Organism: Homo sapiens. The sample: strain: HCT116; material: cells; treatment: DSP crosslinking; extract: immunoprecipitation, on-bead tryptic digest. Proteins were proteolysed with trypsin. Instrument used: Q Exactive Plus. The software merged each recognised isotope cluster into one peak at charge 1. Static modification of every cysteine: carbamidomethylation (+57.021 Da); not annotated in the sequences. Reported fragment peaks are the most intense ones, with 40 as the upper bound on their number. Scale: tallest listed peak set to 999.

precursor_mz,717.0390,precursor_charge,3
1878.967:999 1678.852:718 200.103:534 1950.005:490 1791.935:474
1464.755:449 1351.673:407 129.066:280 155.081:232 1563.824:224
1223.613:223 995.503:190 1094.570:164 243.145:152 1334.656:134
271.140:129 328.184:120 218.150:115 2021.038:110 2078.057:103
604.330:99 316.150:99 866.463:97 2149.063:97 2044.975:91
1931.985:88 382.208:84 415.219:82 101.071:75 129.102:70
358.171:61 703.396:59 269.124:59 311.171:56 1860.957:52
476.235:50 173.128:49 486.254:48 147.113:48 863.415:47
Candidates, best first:
* AGAASLDVIQEVEYVKEEAK, 99%
Mods: none
Molecular formula: C94H153N23O34
Calculated mass: 2148.0950 Da
Error: +0.1 ppm
Cleavages seen: 18 of 19
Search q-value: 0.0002
Protein match: Probable ATP-dependent RNA helicase DDX41 (DDX41, Q9UJV9)
Residues: 401-420
Species: Homo sapiens
Observed mass: 2148.095 Da
Assignments:
- 101.071: a2
- 129.066: b2
- 129.102: y1-H2O
- 147.113: y1
- 200.103: b3
- 218.150: y2
- 243.145: a4
- 271.140: b4
- 316.150: int SLD
- 328.184: int LDV
- 358.171: b5
- 415.219: int SLDV
- 476.235: y4
- 486.254: int VKEE
- 604.330: y5
- 703.396: y6
- 866.463: y7
- 995.503: y8
- 1094.570: y9
- 1223.613: y10
- 1334.656: y11-NH3
- 1351.673: y11
- 1464.755: y12
- 1563.824: y13
- 1678.852: y14
- 1791.935: y15
- 1860.957: y16-H2O
- 1878.967: y16
- 1950.005: y17
- 2021.038: y18
- 2078.057: y19